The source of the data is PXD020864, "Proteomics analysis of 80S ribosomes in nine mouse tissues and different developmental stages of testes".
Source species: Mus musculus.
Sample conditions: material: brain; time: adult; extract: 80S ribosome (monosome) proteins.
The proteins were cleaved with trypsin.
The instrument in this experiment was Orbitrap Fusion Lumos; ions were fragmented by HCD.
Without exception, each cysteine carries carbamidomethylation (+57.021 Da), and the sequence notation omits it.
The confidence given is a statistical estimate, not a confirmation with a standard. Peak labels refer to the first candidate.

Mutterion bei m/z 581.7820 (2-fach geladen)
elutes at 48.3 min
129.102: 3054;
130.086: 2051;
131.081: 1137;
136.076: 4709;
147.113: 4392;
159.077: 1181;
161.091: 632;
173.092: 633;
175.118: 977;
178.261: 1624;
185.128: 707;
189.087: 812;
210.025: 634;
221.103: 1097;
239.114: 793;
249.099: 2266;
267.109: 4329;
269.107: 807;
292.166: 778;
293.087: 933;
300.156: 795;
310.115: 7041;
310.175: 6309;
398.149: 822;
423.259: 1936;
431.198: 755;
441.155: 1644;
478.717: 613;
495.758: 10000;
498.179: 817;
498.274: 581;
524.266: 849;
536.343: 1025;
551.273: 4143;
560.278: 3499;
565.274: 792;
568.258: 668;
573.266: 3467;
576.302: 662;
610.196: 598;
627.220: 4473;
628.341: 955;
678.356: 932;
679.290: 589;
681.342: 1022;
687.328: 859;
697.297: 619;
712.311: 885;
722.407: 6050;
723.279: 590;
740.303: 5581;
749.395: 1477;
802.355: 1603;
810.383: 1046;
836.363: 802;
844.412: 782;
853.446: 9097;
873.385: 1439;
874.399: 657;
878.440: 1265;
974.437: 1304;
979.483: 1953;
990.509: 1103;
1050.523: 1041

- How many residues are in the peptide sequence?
  It contains 9 residues.

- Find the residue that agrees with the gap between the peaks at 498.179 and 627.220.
  The gap equals 129.041 and corresponds to glutamate (E), which has a residue mass of 129.043.

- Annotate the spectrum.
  [(147.11, "y1"), (310.18, "y2"), (423.26, "y3"), (536.34, "y4"), (722.41, "y6"), (853.45, "y7"), (990.51, "y8"), (495.76, "y8++"), (310.12, "b2"), (441.16, "b3"), (498.18, "b4"), (627.22, "b5"), (740.30, "b6"), (129.10, "y1-H2O"), (130.09, "y1-NH3"), (292.17, "y2-H2O"), (712.31, "a6"), (573.27, "parent-NH3++"), (269.11, "internal HM"), (300.16, "internal GEI"), (431.20, "internal MGEI"), (136.08, "Y immonium")]

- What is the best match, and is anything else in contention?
  [+43.0058]-EHMGEILYK [strong, 90%]

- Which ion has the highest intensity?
  mz=495.758; ion=y8++; description=the last 8 residues (HMGEILYK), charge 2+